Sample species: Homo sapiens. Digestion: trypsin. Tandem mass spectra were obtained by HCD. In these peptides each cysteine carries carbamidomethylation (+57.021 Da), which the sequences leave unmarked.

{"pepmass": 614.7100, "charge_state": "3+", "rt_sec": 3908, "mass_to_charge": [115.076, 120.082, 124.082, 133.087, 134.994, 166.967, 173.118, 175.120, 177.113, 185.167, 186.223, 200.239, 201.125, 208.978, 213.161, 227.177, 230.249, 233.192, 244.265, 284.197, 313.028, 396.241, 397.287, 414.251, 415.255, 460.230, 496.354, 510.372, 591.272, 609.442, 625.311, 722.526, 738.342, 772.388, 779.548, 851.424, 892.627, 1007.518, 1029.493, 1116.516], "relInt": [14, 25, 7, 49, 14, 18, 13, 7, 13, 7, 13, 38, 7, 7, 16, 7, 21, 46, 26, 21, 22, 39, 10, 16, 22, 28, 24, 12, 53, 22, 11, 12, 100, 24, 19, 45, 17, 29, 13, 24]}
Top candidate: LGLLLVILGVIFMNGNR [near certain, 99%]
Theoretical neutral mass: 1841.0961 Da | Matched intensity: 45% | Species: Homo sapiens | Precursor neutral mass: 1841.108 Da
Peak annotations: 120.082: imm(F), 175.120: y1, 185.167: LV-CO internal, 213.161: LV internal, 227.177: LL internal, 284.197: b3, 397.287: b4, 460.230: y4, 510.372: b5, 591.272: y5, 609.442: b6, 722.526: b7, 738.342: y6, 851.424: y7, 892.627: b9, 1007.518: y9